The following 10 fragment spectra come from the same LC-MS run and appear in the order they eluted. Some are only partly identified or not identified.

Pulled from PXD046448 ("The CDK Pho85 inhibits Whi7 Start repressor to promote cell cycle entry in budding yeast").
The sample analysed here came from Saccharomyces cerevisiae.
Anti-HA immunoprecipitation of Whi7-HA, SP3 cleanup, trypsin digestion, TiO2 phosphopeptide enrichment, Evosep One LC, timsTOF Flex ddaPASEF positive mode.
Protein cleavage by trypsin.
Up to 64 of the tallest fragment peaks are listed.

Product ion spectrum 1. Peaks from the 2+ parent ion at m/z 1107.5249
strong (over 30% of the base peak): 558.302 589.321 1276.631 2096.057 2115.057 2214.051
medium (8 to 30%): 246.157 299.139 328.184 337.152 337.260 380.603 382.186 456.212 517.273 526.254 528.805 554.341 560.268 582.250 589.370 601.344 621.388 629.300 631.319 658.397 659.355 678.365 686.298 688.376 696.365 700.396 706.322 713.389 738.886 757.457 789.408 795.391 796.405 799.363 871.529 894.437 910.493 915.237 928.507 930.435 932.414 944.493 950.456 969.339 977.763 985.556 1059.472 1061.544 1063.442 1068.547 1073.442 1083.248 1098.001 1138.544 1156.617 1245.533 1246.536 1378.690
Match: LKIDTSVIDAESDS[Phospho]TPNTAR selected as M+1 (confidence 45%); LKIDTSVIDAES[Phospho]DSTPNTAR selected as M+1 (confidence 25%); LKIDTSVIDAESDST[Phospho]PNTAR selected as M+1 (confidence 15%)
The peaks do not settle the modification site.
Peak assignments (top candidate):
ion	m/z
y5	558.30
b9	985.56
y12-H3PO4 isotope	1246.54
y6	659.36
b10^2	528.81
y2	246.16
y9-H3PO4	930.44
b3-H2O	337.26
precursor-H2O^2	1098.00
y12-H3PO4	1245.53
y10-H3PO4	1059.47
b7	757.46

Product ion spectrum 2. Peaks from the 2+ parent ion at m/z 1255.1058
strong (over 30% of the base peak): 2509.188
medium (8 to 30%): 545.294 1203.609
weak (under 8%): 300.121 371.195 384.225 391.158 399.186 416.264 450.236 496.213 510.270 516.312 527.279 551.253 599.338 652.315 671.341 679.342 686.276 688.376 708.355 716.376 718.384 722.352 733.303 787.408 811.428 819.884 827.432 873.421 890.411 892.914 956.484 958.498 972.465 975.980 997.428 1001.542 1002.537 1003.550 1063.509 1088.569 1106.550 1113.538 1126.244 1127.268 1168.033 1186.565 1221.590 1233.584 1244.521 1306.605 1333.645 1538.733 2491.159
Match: RLEW[Dioxidation]VASISGGVSYTYYPDSVK (confidence 35%)
Peak assignments:
ion	m/z
y5	545.29
y6	708.36
b6	787.41
a5	688.38
b5	716.38
y11-H2O^2	652.32
b13-NH3^2	679.34
y5-H2O	527.28
y8	972.47

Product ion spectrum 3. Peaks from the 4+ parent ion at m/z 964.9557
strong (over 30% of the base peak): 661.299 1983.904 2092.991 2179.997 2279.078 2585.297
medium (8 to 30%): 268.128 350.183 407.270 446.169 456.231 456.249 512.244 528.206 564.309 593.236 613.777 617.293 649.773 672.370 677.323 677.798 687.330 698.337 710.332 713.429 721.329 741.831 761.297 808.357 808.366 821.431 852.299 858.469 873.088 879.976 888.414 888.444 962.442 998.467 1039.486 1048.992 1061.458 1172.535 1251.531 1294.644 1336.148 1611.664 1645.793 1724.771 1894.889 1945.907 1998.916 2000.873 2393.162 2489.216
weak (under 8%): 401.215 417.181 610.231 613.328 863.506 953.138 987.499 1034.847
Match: SKNAEMFPS[Phospho]PTPPLVSPTAVIEEENDDSVREFSR selected as M+1 (confidence 50%); SKNAEMFPSPT[Phospho]PPLVSPTAVIEEENDDSVREFSR selected as M+1 (confidence 40%)
The peaks do not settle the modification site.
Peak assignments (top candidate):
ion	m/z
y19	2180.00
y18	2092.99
y20	2279.08
b6	661.30
b7	808.37
y22	2489.22
y14	1724.77
internal NAEM	446.17
y16	1894.89
y17^2	998.47
b11-H3PO4	1172.54
y18^3	698.34
b5-H2O	512.24
y12^2	741.83
b9-NH3^2	528.21
b4	401.22

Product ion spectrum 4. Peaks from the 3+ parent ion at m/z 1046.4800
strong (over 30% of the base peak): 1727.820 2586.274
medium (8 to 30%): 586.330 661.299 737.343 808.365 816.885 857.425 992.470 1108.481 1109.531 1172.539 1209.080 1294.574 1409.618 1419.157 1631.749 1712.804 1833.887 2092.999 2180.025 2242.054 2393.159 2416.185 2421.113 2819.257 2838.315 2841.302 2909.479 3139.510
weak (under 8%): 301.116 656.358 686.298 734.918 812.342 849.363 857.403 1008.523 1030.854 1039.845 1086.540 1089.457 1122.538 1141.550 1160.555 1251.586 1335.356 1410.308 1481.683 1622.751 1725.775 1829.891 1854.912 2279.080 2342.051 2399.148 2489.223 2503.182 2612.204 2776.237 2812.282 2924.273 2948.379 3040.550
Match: QGSGSGHSPSRGRHGSGLGHSSSHGQHGSGSGR selected as M+1 (confidence 55%)
Peak assignments:
ion	m/z
b30^2	1409.62
y25-H2O	2421.11
b21^2	992.47
y24	2342.05
b13	1251.59
b32^2	1481.68

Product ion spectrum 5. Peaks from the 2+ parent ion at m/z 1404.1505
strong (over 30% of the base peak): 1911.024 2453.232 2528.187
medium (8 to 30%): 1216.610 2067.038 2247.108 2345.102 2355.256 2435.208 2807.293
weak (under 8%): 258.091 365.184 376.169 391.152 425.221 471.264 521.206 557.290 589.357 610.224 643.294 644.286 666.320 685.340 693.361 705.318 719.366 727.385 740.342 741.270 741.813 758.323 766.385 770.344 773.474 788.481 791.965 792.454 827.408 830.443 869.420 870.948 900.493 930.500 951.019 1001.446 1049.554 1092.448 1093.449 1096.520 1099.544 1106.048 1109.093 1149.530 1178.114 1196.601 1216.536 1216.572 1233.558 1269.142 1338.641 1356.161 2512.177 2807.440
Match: MFPSPT[Phospho]PPLVSPTAVIEEENDDSVR (confidence 85%)
Peak assignments:
ion	m/z
y19	2067.04
y21	2345.10
y21-H3PO4	2247.11
precursor	2807.29
b6-H3PO4	643.29
y23-NH3	2512.18
b7-H3PO4	740.34
y22^2	1216.57
b10-H3PO4	1049.55
b6	741.27
y24^2	1338.64
y9	1092.45
y6	705.32
b3	376.17

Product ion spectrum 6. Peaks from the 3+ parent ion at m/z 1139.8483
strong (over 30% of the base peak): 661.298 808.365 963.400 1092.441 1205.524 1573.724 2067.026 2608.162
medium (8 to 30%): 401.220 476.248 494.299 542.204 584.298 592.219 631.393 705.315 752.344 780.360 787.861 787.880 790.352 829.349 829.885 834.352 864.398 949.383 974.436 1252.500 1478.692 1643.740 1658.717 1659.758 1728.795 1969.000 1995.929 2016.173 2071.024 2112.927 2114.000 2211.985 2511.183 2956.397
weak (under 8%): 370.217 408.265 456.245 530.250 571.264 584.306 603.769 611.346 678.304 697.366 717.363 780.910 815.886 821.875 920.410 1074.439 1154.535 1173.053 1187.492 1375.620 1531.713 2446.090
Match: SKNAEMFPS[Phospho]PT[Phospho]PPLVSPTAVIEEENDDSVR selected as M+1 (confidence 98%)
Peak assignments:
ion	m/z
b7	808.37
y9	1092.44
y19	2067.03
y10	1205.52
y8	963.40
b6	661.30
y14	1573.72
b11-H3PO4	1252.50
y7	834.35
b4	401.22
y23-H3PO4	2511.18
y6	705.32
b7-H2O	790.35
internal PPLVS	494.30
y4	476.25
b9-H3PO4	974.44
y15-NH3	1643.74
b19	2112.93
b14-H3PO4^2	780.36
b20	2211.99
b20-H3PO4	2114.00
b15-H3PO4^2	829.89
b14^2	829.35
b5	530.25
y21^2	1173.05
b21-NH3^2	1154.54
y15-H2O^2	821.88
y12	1375.62
y9-H2O	1074.44

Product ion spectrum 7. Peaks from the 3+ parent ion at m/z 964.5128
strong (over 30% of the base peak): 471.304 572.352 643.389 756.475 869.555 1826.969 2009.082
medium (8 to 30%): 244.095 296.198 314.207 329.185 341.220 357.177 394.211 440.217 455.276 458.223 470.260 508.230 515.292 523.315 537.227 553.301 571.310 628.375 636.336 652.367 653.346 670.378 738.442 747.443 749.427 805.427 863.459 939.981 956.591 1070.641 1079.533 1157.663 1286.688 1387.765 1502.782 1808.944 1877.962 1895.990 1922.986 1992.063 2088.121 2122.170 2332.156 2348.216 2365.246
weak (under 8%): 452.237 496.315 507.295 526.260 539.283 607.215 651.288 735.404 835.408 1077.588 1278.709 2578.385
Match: VLTINELIS[Phospho]PNLDTESNSLLATPARK selected as M+2 (confidence 99%)
Peak assignments:
ion	m/z
y6	643.39
y7	756.48
y4	471.30
y5	572.35
y19-H3PO4	2009.08
y8	869.56
y17	1826.97
y9	956.59
y11	1157.66
y18-H3PO4	1895.99
y22-H3PO4	2365.25
internal TINE	458.22
internal INE	357.18
b3	314.21
y20-H3PO4	2122.17
internal INEL	470.26
y14	1502.78
b18-H3PO4	1922.99
b6-H2O	652.37
b3-H2O	296.20
b6	670.38
b6-NH3	653.35
internal NE	244.10
internal PNLD	440.22
y17-H2O	1808.94
y13	1387.77
y21-NH3	2332.16
y10	1070.64

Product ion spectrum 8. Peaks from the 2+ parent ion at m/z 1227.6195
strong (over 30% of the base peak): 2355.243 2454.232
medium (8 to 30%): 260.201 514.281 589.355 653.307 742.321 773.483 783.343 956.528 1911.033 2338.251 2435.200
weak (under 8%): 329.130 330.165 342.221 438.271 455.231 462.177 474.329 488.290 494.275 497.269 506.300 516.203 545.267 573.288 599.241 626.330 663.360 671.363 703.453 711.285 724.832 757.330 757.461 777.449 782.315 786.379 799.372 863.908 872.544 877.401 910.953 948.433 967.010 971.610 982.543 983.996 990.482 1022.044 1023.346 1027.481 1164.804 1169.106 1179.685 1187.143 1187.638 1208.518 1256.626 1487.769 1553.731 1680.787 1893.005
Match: RTQS[Phospho]TQENSLQEVVAIDTLLK selected as M+1 (confidence 35%); RT[Phospho]QSTQENSLQEVVAIDTLLK selected as M+1 (confidence 30%); RTQST[Phospho]QENSLQEVVAIDTLLK selected as M+1 (confidence 10%)
The peaks do not settle the modification site.
Peak assignments (top candidate):
ion	m/z
y7	773.48
y5	589.36
y2	260.20
y4	474.33
b4-H3PO4	455.23
b10-NH3	1208.52
y9	971.61
b6	782.32
b14	1680.79
y8	872.54

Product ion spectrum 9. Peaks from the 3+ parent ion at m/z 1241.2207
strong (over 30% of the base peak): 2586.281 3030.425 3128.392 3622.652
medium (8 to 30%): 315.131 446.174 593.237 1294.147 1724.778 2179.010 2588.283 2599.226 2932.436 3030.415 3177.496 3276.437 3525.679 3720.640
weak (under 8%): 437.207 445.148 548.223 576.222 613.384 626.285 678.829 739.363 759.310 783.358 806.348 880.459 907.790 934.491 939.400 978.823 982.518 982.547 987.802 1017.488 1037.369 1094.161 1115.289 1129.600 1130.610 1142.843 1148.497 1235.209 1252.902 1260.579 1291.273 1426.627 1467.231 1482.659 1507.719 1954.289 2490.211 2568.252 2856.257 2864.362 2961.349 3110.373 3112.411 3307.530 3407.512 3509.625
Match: NAEMFPS[Phospho]PT[Phospho]PPLVSPTAVIEEENDDSVREFSR selected as M+1 (confidence 65%); NAEMFPSPT[Phospho]PPLVS[Phospho]PTAVIEEENDDSVREFSR selected as M+1 (confidence 10%); NAEMFPSPT[Phospho]PPLVSPT[Phospho]AVIEEENDDSVREFSR selected as M+1 (confidence 10%)
The peaks do not settle the modification site.
Peak assignments (top candidate):
ion	m/z
y27	3128.39
y23	2586.28
precursor	3720.64
b5	593.24
y14	1724.78
y28-H3PO4	3177.50
b4	446.17
b3	315.13
y27-H3PO4	3030.42
y23-H2O	2568.25
b7-H3PO4	759.31
y25	2864.36
b9-H3PO4	1037.37
y13^2	806.35
y12	1482.66
b5-NH3	576.22
y27-H2O	3110.37
y7	880.46
precursor-NH3^3	1235.21

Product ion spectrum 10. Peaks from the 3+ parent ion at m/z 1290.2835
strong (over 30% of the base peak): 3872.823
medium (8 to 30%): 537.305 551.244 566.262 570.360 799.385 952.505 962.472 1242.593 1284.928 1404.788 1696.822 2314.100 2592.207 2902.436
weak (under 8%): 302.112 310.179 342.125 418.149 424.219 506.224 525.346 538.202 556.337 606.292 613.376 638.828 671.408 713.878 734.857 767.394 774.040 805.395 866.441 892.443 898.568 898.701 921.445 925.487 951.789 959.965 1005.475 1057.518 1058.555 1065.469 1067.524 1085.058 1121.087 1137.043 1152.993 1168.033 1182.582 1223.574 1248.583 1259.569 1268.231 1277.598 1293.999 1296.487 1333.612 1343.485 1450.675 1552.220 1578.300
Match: KQVTLTC[Carbamidomethyl]MVTDFMPEDIYVEWTNN[Deamidated]GKTELNYK (confidence 90%)
Peak assignments:
ion	m/z
y19	2314.10
y14	1696.82
y21	2592.21
b5	570.36
y8	952.51
b8	962.47
y4	537.31
y13^2	799.39
y2	310.18
b17^2	1005.48
y3	424.22
b11	1277.60
y6	767.39
b6	671.41
y12-H2O	1450.68
y12^2	734.86
y15-H2O^2	921.45
y9	1067.52